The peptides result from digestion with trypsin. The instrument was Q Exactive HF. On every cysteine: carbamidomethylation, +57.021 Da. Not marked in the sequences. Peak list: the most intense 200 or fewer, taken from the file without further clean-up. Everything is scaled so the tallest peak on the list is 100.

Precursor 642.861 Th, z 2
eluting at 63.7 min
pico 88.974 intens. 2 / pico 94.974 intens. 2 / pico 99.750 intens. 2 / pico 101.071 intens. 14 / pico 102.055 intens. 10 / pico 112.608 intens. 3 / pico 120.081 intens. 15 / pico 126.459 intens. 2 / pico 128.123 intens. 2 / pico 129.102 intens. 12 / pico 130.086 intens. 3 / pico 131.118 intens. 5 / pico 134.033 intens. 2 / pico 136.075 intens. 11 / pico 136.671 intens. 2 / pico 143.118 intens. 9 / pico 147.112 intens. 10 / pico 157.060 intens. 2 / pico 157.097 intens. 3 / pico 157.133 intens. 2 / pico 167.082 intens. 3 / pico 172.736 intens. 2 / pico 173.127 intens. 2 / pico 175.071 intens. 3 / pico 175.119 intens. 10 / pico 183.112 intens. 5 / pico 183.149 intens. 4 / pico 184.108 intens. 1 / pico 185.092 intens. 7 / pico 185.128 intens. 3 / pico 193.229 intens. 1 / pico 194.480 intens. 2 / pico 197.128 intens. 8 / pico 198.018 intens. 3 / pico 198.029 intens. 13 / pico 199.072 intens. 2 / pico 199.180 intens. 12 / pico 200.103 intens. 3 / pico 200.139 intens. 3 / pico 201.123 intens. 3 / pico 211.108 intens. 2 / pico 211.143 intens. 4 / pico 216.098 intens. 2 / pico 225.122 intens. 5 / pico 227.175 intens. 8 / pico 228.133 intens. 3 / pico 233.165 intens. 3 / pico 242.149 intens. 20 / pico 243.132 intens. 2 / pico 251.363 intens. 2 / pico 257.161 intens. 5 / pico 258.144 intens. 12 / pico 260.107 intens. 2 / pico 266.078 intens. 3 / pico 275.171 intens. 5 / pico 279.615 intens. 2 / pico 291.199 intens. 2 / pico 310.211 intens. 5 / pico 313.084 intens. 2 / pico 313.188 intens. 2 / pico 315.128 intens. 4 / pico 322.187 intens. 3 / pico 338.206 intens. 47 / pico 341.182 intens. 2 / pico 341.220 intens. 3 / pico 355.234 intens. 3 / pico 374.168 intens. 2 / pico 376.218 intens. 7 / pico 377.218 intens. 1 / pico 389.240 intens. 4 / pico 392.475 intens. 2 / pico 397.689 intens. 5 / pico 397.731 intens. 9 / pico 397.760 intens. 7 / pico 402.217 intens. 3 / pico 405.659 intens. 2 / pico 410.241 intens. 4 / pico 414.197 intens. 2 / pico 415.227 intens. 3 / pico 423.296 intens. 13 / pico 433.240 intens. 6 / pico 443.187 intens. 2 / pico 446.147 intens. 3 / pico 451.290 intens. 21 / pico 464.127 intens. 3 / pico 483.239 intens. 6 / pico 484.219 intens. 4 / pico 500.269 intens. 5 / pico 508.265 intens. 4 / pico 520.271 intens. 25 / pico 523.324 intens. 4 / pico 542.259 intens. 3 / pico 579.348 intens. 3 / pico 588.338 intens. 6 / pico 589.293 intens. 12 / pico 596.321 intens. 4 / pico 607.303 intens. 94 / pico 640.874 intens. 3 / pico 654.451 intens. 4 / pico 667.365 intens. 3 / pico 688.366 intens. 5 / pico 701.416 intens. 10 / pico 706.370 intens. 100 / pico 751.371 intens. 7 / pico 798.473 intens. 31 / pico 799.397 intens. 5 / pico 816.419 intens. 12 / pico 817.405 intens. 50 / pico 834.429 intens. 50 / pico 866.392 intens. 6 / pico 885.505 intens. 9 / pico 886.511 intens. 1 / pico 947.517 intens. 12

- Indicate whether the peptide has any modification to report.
  Yes, the peptide has cyclisation to pyroglutamate on the N-terminus.

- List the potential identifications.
  (-17.03)-QILLQVSSGTQK (99%)

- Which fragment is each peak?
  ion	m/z
immonium Q	101.071
y1-H2O	129.102
y1-NH3	130.086
y1	147.112
internal SS-H2O	157.060
internal SS	175.071
a2	197.128
internal IL-CO	199.180
internal QV-CO	200.139
b2	225.122
internal IL	227.175
internal QV	228.133
internal LQ	242.149
y2-H2O	257.161
y2-NH3	258.144
y2	275.171
a3	310.211
b3	338.206
internal LQV	341.220
internal LLQ	355.234
internal SGTQ	374.168
y3	376.218
y4-H2O	415.227
a4	423.296
y4	433.240
b4	451.290
y5	520.271
b5	579.348
y6-H2O	589.293
y6	607.303
y7-H2O	688.366
y7	706.370
y8-H2O	816.419
y8-NH3	817.405
y8	834.429
y9	947.517
Probable second peptide in the scan: QMGIALATTNEPLAQLEK (3+), giving b2 260.107, y3 389.240, y5 588.338, y6 701.416, y7 798.473